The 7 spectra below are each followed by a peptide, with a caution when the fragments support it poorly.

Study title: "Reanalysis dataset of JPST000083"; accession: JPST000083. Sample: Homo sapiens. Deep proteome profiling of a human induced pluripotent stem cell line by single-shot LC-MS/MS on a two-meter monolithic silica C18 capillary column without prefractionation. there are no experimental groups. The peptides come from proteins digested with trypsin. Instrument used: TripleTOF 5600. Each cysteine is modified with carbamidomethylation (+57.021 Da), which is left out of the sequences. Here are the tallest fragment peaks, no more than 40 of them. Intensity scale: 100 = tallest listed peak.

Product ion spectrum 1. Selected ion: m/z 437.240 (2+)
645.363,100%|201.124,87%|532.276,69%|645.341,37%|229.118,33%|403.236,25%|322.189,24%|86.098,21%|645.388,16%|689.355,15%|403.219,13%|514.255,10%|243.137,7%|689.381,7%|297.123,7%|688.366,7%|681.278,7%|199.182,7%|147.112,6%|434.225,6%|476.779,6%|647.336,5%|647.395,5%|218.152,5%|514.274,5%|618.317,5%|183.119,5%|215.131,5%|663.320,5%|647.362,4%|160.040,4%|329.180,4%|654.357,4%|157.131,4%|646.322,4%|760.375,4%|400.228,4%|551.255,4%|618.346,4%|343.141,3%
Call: DLLEGQAK 0.75
Fragment ions:
645.363  y6+
201.124  a2+
532.276  y5+
229.118  b2+
403.236  y4+
86.098  imm. L/I
514.255  y5-H2O+
243.137  internal-LE
147.112  y1+
218.152  y2+
329.180  y3-NH3+

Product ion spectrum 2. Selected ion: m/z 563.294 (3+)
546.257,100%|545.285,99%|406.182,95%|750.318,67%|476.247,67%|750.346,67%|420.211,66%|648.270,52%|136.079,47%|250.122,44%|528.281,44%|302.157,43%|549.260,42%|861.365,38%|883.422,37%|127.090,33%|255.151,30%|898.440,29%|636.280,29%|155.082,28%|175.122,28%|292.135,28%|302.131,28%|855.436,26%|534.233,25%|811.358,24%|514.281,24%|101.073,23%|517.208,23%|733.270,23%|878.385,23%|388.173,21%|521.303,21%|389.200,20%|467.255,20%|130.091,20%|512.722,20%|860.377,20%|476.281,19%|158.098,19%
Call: none found

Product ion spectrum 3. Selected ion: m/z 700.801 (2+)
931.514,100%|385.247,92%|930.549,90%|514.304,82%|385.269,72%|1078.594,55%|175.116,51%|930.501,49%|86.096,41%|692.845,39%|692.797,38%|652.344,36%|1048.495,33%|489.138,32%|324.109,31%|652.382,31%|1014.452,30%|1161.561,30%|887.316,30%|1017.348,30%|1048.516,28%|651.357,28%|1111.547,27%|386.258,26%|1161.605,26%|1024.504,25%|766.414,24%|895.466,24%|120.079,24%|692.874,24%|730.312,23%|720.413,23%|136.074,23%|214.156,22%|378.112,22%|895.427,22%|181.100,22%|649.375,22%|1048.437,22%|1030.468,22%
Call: no confident match

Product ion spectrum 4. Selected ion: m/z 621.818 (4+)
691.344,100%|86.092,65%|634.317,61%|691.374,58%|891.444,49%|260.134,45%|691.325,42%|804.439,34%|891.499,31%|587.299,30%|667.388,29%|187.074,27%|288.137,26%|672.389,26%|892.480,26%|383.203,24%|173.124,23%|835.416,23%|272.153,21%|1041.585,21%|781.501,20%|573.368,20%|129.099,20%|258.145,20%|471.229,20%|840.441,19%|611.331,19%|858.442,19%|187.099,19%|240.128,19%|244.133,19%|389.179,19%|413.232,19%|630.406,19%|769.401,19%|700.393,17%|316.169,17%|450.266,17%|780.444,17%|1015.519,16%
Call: unknown

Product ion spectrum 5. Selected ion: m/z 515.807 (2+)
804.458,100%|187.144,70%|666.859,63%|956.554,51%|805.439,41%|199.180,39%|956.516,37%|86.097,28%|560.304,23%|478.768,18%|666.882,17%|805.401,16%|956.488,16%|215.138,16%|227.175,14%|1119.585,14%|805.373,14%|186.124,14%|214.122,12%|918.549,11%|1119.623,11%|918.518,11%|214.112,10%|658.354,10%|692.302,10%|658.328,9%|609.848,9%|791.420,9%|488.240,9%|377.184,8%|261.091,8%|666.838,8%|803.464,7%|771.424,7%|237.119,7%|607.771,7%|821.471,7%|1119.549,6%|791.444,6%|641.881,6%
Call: no peptide assigned

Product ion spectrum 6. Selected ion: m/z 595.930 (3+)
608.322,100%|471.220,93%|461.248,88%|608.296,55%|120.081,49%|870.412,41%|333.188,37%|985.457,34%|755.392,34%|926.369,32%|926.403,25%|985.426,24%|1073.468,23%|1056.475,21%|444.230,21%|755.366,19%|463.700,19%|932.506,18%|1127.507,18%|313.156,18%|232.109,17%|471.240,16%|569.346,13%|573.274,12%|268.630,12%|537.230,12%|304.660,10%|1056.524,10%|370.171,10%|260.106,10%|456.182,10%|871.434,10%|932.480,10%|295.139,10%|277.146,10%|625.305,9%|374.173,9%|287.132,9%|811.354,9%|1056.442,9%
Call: no confident match

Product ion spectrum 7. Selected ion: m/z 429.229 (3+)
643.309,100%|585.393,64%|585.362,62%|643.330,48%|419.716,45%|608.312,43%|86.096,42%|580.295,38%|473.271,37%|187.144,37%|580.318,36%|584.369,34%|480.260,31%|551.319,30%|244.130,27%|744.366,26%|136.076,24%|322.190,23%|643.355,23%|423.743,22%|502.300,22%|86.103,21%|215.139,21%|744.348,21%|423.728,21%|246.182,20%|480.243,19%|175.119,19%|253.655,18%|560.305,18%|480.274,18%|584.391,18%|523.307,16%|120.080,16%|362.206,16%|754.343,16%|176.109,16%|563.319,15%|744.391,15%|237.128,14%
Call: unassigned